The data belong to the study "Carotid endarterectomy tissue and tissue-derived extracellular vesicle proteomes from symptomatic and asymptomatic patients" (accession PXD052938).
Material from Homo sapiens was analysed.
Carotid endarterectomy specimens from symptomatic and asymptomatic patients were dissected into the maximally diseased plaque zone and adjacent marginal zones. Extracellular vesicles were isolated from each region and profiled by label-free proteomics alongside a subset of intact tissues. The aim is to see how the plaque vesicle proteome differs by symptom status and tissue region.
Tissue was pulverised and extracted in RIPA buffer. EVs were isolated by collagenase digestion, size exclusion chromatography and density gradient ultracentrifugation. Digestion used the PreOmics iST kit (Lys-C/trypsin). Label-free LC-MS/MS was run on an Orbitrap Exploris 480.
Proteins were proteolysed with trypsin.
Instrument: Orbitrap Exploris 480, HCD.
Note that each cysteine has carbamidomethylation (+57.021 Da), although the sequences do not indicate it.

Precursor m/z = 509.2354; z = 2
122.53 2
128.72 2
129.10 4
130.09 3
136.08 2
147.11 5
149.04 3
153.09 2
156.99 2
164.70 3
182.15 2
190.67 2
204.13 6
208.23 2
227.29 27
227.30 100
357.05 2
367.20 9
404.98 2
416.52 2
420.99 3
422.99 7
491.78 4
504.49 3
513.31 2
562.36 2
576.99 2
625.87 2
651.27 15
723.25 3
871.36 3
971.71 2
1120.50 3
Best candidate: YRSEDYGK
Chance of being right: 60%
Other contenders: another sequence or form (confidence 40%)
Observed mass: 1016.456 Da
Fragment matches: {"y1+": 147.11, "y2+": 204.13, "y3+": 367.20, "b5+": 651.27, "b7+": 871.36, "y1-H2O+": 129.10, "y1-NH3+": 130.09, "imm. Y": 136.08}